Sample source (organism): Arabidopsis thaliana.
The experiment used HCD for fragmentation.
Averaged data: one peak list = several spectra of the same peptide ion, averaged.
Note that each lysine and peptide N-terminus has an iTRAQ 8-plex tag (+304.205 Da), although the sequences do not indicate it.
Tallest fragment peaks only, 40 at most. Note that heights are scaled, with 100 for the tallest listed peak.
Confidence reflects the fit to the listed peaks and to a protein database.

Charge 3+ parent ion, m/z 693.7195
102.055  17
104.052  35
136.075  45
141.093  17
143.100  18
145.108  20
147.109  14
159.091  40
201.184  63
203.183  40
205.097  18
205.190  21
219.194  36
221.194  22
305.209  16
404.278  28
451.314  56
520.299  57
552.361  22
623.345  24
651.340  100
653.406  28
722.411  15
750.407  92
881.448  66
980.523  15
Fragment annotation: imm E = 102.055, imm M = 104.052, int(FG) = 205.097, tag ion = 305.209, y1+ = 451.314, b2+ = 520.299, y2+ = 552.361, a3+ = 623.345, b3+ = 651.340, y3+ = 653.406, a4+ = 722.411, b4+ = 750.407, b5+ = 881.448, b6+ = 980.523
What it could be:
#1 TNMVMVFGEITTK | almost certain
Modifications: only the fixed ones | Formula: C78[13C]14H155N21[15N]2O26S2 | Calculated mass: 2078.1365 Da | Share of listed intensity explained: 61%